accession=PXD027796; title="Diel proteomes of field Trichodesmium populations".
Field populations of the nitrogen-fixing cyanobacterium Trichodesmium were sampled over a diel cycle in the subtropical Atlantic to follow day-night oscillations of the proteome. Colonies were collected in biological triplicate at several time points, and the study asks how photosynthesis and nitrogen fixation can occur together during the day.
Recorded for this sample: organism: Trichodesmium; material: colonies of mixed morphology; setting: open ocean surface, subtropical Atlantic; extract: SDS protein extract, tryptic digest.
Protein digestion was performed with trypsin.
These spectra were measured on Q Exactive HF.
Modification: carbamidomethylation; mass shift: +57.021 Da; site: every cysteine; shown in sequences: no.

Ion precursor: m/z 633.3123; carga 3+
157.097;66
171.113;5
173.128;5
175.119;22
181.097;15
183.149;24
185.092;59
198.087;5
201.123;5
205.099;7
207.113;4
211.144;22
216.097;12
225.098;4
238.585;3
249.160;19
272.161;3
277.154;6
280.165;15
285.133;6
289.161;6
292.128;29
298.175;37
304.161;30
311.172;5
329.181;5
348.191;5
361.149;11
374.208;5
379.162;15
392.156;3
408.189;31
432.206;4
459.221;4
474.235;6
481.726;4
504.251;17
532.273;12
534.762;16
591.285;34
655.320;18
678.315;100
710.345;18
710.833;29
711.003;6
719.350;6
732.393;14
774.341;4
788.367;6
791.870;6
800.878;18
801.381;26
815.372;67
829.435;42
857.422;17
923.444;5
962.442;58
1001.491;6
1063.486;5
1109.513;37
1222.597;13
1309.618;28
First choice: SPLYQSLFFHSSSQNR - 0.99
Modifications: none | Explained intensity: 82% | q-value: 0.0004 | Measured neutral mass: 1896.915 Da | Order taken from the database: S1-P2, S13-Q14
Fragment ions: a2 = 157.10 | int. SL-CO = 173.13 | y1 = 175.12 | int. PL-CO = 183.15 | b2 = 185.09 | int. QS-H2O = 198.09 | int. SL = 201.12 | int. PL = 211.14 | int. QS = 216.10 | int. HS = 225.10 | int. LY-CO = 249.16 | int. LY = 277.15 | b3-H2O = 280.17 | int. FH = 285.13 | y2 = 289.16 | int. YQ = 292.13 | b3 = 298.18 | int. QSL-H2O = 311.17 | int. QSL = 329.18 | int. SLF = 348.19 | int. YQS-H2O = 361.15 | int. PLY = 374.21 | int. YQS = 379.16 | y7²⁺ = 408.19 | int. FFH = 432.21 | y8²⁺ = 481.73 | y4 = 504.25 | y5 = 591.29 | y11²⁺ = 655.32 | y6 = 678.32 | y12-H2O²⁺ = 710.35 | y12-NH3²⁺ = 710.83 | y12²⁺ = 719.35 | y13-H2O²⁺ = 791.87 | y13²⁺ = 800.88 | y13²⁺ isotope = 801.38 | y7 = 815.37 | y14²⁺ = 857.42 | y8 = 962.44 | y9 = 1109.51 | y10 = 1222.60 | y11 = 1309.62